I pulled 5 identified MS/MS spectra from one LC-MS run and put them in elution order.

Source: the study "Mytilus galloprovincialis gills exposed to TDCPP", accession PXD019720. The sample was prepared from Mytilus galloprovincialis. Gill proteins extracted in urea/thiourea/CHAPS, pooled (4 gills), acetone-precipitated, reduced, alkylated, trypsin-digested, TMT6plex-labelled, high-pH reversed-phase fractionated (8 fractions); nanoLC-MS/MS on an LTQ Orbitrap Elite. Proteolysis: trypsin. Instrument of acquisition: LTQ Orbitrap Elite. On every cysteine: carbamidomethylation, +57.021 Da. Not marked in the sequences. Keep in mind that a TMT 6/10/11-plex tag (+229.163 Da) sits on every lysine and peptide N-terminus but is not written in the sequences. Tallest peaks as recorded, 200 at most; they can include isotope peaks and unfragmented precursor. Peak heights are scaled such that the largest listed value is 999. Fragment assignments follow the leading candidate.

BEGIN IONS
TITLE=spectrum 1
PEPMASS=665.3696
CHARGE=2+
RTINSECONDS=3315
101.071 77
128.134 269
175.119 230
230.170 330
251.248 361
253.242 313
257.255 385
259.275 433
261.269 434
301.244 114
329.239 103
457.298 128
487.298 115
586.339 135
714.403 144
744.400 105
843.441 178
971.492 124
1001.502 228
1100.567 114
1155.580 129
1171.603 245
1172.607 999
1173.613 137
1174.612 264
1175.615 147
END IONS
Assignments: {"230.170": "cleaved tag", "128.134": "tag reporter", "175.119": "y(1)+", "1001.502": "y(8)+", "843.441": "b(5)+", "714.403": "b(4)+", "586.339": "b(3)+", "457.298": "b(2)+", "971.492": "b(6)+", "487.298": "y(4)+", "301.244": "a(1)+", "744.400": "y(6)+", "329.239": "b(1)+", "101.071": "immonium Q"}
Proposed sequence: VQEQEQAIR, probability 0.99
Modifications: only the fixed ones | Calculated monoisotopic mass: 1328.7251 Da | Share of listed intensity explained: 37% | Backbone bonds with an ion: 7 of 8 | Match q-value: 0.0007 | Protein: TNF receptor-associated factor 2 (MGAL_10B080022, A0A8B6E7Q3) | Order not fixed by the main ion series: A7-I8

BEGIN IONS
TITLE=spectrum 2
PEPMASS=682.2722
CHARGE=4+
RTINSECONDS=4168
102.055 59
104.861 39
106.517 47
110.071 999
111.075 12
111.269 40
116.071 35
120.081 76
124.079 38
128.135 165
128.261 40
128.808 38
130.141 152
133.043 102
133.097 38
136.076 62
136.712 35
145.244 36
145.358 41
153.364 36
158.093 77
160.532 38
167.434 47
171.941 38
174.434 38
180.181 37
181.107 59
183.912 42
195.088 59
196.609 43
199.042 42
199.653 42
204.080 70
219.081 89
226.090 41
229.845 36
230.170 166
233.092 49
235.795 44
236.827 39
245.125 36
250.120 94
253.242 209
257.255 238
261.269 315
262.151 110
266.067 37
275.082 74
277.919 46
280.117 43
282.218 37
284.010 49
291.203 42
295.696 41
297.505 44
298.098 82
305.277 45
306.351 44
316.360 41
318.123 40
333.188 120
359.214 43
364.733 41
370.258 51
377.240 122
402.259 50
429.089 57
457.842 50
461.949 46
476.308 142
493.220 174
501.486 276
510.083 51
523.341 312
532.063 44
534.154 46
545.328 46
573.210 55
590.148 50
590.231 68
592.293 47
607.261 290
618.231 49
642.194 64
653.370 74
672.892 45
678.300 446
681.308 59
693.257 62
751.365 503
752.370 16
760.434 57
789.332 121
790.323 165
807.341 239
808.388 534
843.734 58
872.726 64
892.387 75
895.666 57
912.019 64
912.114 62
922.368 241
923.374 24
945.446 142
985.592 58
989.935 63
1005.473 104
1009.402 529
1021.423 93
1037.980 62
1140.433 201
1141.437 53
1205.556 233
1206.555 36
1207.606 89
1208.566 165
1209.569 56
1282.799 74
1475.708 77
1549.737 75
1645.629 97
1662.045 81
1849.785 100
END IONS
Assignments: {"110.071": "immonium H", "808.388": "b(5)+", "1009.402": "y(9)+", "751.365": "b(4)+", "678.300": "y(6)+", "607.261": "y(5)+", "922.368": "y(8)+", "807.341": "y(7)+", "1140.433": "y(10)+", "493.220": "y(4)+", "230.170": "cleaved tag", "128.135": "tag reporter", "790.323": "y(7)-NH3+", "130.141": "tag reporter", "945.446": "b(6)+", "476.308": "b(2)+", "377.240": "b(1)+", "789.332": "y(7)-H2O+", "333.188": "y(3)+", "262.151": "y(2)+", "133.043": "immonium C(cam)", "219.081": "int. MS", "298.098": "int. CH", "158.093": "y(1)-NH3+", "120.081": "immonium F", "275.082": "int. NC", "590.231": "y(5)-NH3+", "195.088": "int. GH", "102.055": "immonium E", "1141.437": "y(10)+ isotope", "245.125": "y(2)-NH3+", "923.374": "y(8)+ isotope", "752.370": "b(4)+ isotope", "111.075": "immonium H isotope"}
Proposed sequence: FVCDGHNDCHDMSDEANCASR, probability 0.99
Modifications: only the fixed ones | Calculated monoisotopic mass: 2725.0577 Da | Share of listed intensity explained: 51% | Backbone bonds with an ion: 14 of 20 | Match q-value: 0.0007 | Order not fixed by the main ion series: C3-D4, N7-D11, S20-R21

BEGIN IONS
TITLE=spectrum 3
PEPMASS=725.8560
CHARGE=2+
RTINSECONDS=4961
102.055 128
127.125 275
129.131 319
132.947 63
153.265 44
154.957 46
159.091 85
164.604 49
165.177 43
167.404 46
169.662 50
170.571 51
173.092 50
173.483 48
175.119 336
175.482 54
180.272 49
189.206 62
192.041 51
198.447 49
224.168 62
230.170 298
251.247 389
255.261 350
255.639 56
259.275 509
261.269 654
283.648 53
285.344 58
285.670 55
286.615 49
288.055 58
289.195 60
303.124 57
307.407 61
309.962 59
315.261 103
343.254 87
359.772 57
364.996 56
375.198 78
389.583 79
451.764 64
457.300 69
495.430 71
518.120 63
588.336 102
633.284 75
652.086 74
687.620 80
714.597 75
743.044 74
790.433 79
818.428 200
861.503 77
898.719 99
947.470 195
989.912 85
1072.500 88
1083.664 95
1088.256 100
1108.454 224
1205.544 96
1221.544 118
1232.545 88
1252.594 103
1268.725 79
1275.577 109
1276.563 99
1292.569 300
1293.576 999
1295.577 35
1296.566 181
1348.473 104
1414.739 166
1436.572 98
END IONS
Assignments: {"175.119": "y(1)+", "129.131": "tag reporter", "230.170": "cleaved tag", "127.125": "tag reporter", "1108.454": "y(9)+", "818.428": "b(5)+", "947.470": "b(6)+", "102.055": "immonium E", "315.261": "a(1)+", "588.336": "b(3)+", "343.254": "b(1)+", "790.433": "a(5)+", "375.198": "y(3)+", "633.284": "y(5)+", "457.300": "b(2)+"}
Proposed sequence: LNMTEEEAER, probability 0.99
Modifications: only the fixed ones | Calculated monoisotopic mass: 1449.6972 Da | Share of listed intensity explained: 26% | Backbone bonds with an ion: 7 of 9 | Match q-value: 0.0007 | Protein: Eukaryotic translation initiation factor 3 subunit E (MGAL_10B018328, A0A8B6E095) | Order not fixed by the main ion series: T4-E5, A8-E9

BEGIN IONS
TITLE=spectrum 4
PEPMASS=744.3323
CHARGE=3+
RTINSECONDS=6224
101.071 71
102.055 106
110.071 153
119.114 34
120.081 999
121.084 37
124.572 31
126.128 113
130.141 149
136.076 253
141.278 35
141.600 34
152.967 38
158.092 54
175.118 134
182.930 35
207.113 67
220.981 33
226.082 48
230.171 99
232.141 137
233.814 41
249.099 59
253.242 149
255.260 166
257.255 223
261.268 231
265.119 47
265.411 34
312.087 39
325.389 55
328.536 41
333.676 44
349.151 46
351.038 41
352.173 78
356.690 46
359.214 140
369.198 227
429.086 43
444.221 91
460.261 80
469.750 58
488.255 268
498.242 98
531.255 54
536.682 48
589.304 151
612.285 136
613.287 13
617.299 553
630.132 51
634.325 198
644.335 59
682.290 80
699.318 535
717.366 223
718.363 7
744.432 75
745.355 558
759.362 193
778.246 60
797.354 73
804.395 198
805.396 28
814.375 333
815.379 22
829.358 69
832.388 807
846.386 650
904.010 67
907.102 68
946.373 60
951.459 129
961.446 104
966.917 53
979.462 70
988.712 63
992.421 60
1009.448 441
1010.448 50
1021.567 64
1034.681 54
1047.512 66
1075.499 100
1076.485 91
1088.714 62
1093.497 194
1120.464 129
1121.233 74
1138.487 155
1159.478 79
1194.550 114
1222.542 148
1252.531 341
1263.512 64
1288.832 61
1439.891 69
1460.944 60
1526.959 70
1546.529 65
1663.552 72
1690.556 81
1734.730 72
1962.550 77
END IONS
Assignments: {"120.081": "immonium F", "832.388": "b(5)+", "846.386": "y(7)+", "617.299": "b(3)+", "699.318": "y(6)+", "1009.448": "y(8)+", "1252.531": "y(10)+", "814.375": "b(5)-H2O+", "488.255": "b(2)+", "136.076": "immonium Y", "369.198": "y(3)+", "804.395": "a(5)+", "1093.497": "b(7)+", "1138.487": "y(9)+", "110.071": "immonium H", "589.304": "a(3)+", "130.141": "tag reporter", "1222.542": "b(8)+", "359.214": "b(1)+", "232.141": "y(2)+", "612.285": "y(5)+", "175.118": "y(1)+", "951.459": "a(6)+", "1194.550": "a(8)+", "126.128": "tag reporter", "102.055": "immonium E", "961.446": "b(6)-H2O+", "1075.499": "b(7)-H2O+", "230.171": "cleaved tag", "498.242": "y(4)+", "1076.485": "b(7)-NH3+", "460.261": "a(2)+", "682.290": "y(6)-NH3+", "352.173": "y(3)-NH3+", "101.071": "immonium Q", "979.462": "b(6)+", "829.358": "y(7)-NH3+", "992.421": "y(8)-NH3+", "158.092": "y(1)-NH3+", "1010.448": "y(8)+ isotope", "349.151": "int. SFN", "121.084": "immonium F isotope", "805.396": "a(5)+ isotope", "815.379": "b(5)-H2O+ isotope", "613.287": "y(5)+ isotope"}
Proposed sequence: EEEQSFNEYFSNEHGR, probability 0.99
Modifications: only the fixed ones | Calculated monoisotopic mass: 2229.9766 Da | Share of listed intensity explained: 64% | Backbone bonds with an ion: 14 of 15 | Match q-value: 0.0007 | Protein: Rootletin (MGAL_10B030738, A0A8B6DTX0) | Order not fixed by the main ion series: Q4-S5

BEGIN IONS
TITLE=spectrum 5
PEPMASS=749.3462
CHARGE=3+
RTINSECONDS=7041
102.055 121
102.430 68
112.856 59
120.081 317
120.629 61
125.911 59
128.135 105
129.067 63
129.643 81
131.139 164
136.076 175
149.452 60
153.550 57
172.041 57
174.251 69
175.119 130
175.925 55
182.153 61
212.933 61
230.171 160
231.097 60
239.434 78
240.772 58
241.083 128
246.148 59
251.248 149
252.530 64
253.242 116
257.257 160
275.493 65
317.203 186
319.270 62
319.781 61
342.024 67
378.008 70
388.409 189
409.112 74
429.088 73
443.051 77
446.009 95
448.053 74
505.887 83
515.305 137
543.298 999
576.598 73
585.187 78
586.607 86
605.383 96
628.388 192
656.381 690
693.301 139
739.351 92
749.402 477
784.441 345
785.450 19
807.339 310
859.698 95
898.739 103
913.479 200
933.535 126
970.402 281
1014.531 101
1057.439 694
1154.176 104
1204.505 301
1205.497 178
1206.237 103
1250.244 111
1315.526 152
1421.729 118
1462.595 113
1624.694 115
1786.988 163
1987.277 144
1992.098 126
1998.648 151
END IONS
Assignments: {"543.298": "b(3)+", "1057.439": "y(8)+", "656.381": "b(4)+", "784.441": "b(5)+", "120.081": "immonium F", "807.339": "y(6)+", "1204.505": "y(9)+", "970.402": "y(7)+", "913.479": "b(6)+", "628.388": "a(4)+", "317.203": "b(1)+", "136.076": "immonium Y", "131.139": "tag reporter", "230.171": "cleaved tag", "1315.526": "y(10)-H2O+", "693.301": "y(5)+", "515.305": "a(3)+", "175.119": "y(1)+", "102.055": "immonium E", "1462.595": "y(11)+", "128.135": "tag reporter", "231.097": "int. ET", "785.450": "b(5)+ isotope"}
Proposed sequence: SPELQEEFSYNCETQR, probability 0.99
Modifications: only the fixed ones | Calculated monoisotopic mass: 2245.0160 Da | Share of listed intensity explained: 53% | Backbone bonds with an ion: 11 of 15 | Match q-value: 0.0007 | Protein: Arfaptin (MGAL_10B009913, A0A8B6EKJ7) | Order not fixed by the main ion series: P2-E3, C12-Q15